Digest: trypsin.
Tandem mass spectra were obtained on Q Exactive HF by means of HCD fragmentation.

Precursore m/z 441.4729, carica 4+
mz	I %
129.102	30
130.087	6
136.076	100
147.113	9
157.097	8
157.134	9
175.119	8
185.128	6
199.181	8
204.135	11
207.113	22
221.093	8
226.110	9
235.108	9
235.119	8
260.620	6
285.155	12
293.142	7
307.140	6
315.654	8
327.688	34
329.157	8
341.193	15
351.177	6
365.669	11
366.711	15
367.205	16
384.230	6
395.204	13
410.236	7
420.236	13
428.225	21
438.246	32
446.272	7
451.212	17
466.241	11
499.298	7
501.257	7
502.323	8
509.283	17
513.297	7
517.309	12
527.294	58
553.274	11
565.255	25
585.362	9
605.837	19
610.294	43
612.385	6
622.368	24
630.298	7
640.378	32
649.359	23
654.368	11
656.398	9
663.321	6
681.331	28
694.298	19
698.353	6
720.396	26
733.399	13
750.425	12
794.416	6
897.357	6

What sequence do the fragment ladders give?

Taking the precursor at m/z 441.4729 with its charge of 4+, we get a neutral mass of 1761.862 Da.

From a start of water plus a proton (19.018), the y ions read from the C-terminal end:
y1 147.113: +128.095 = K
y2 204.135: +57.022 = G
y3 341.193: +137.058 = H
y4 438.246: +97.053 = P
y5 509.283: +71.037 = A
y6 622.368: +113.085 = L/I
y7 750.425: +128.057 = Q
Intact peptide (MH+) less the final y ion: 1012.44 = a stretch of undetermined residues

b ladder from the N-terminus, baseline proton = 1.007:
b? 451.212: +450.205 = a stretch of undetermined residues
b? 565.255: +114.043 = N
b? 694.298: +129.043 = E

Between the cleavages of b 694.298 and y 750.425, by the precursor mass: 319.15 = a mass that would fit R + Y

Putting the steps together: (450.205 Da)NE(319.15 Da)QLAPHGK. This is not a full sequence. L is written for L/I.

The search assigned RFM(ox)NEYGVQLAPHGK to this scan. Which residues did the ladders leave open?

The gap of 450.205 is RFM(ox), calculated 450.205.
The gap of 319.15 is YGV, calculated 319.153.
Calculated mass 1761.862 Da; observed 1761.862 Da.

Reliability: 99%
Labelled peaks:
y1-H2O: 129.102
y1-NH3: 130.087
Imm-Y: 136.076
y1: 147.113
y2: 204.135
b3++: 226.110
int GVQ: 285.155
y3: 341.193
y7-NH3++: 367.205
y4-H2O: 420.236
y4: 438.246
b3: 451.212
b4-CH4SO: 501.257
y5: 509.283
b4: 565.255
y6: 622.368
b5-CH4SO: 630.298
b11++: 663.321
b5: 694.298
y7-NH3: 733.399
y7: 750.425
b7-NH3: 897.357
Likely co-fragmented peptide: RGDVVLAGSAYGR, charge 3, m/z 440.91; its peaks: y1 175.119, b3 329.157, y3 395.204, b4 428.225, y4 466.241, b5 527.294, y5 553.274, y6 610.294, b6 640.378, y7 681.331, y8 794.416